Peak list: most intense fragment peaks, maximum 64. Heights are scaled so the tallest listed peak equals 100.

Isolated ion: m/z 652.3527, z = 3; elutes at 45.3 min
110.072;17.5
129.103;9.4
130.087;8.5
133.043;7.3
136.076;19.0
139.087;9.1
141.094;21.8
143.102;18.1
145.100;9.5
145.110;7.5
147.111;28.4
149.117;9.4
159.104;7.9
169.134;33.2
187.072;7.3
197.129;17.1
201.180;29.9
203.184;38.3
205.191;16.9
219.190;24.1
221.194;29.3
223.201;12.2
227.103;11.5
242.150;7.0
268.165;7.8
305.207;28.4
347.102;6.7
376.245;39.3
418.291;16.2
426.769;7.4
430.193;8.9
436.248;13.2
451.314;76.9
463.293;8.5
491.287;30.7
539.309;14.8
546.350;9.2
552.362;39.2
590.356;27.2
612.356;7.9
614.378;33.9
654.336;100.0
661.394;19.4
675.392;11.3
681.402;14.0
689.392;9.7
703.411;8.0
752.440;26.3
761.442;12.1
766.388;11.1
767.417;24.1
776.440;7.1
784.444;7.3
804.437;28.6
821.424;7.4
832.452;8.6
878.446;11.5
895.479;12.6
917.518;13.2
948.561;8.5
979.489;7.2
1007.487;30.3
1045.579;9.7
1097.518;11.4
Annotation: 451.314 [y1 +K(itraq8)]; 552.362 [y2 +T]; 681.402 [y3 +E]; 752.440 [y4 +A]; 948.561 [y6 +PV]; 539.309 [y7++ +E]; 491.287 [b1 +(itraq8)-W]; 590.356 [b2 +V]; 661.394 [b3 +A]; 821.424 [b4 +C(cam)]; 878.446 [b5 +G]; 1007.487 [b6 +E]; 463.293 [a1]; 979.489 [a6]; 268.165 [internal-PVA]; 347.102 [internal-C(cam)GE]; 133.043 [C(cam) immonium]
Peptide call: (itraq8)-WVAC(cam)GEPVAETK(itraq8) (almost certain)
Chemical formula: C73[13C]14H139N21[15N]2O25S
Bond coverage: 10 of 11
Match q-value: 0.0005
Precursor neutral mass: 1954.036 Da

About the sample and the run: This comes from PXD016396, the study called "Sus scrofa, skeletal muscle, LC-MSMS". Sample: Sus scrofa domesticus. Sample details: run type: fraction series; strain: Duroc x Landrace x Large White crossbred; material: longissimus dorsi skeletal muscle; multiplexed diets: control (1.31% lysine), lysine deficiency (0.83% lysine), lysine rescue, pooled reference; fraction: 10. Protease used: trypsin. Peptides were fragmented with HCD and the spectra were recorded on Orbitrap Fusion.